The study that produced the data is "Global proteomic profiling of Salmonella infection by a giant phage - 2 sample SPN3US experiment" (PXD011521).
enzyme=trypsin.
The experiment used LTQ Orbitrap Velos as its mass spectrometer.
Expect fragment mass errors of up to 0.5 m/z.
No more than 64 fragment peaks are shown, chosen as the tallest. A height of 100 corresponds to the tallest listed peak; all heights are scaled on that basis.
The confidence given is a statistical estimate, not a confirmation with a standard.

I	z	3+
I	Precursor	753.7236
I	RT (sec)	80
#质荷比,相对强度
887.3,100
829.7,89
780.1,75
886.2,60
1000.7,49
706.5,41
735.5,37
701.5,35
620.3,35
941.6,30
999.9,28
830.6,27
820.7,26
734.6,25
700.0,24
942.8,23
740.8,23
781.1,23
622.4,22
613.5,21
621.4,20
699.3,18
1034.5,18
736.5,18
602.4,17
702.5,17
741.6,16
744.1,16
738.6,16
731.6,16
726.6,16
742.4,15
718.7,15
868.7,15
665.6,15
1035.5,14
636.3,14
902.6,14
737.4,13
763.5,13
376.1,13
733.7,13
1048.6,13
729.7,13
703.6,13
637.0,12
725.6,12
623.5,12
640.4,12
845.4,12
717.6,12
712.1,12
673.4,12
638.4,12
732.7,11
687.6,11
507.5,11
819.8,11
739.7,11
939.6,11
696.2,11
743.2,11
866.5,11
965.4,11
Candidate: YPDLLVGVRPN(+0.98)GLEDTPQFK
Estimated confidence: strong, 85%
Mods: deamidation on N11
Theoretical neutral mass: 2258.1583 Da
Stretches of unproven order: Y1-D3, G7-R9, P10-N11, G12-E14, T16-K20
Annotation: 376.1 [b3], 507.5 [b9 2+], 602.4 [b5], 613.5 [b11 2+], 620.3 [y5], 701.5 [b6], 702.5 [b6 isotope], 735.5 [y6], 736.5 [y6 isotope], 780.1 [y14 2+], 820.7 [b15 2+ or y15-H2O 2+], 829.7 [y15 2+], 886.2 [y16 2+], 1034.5 [y9], 1035.5 [y9 isotope]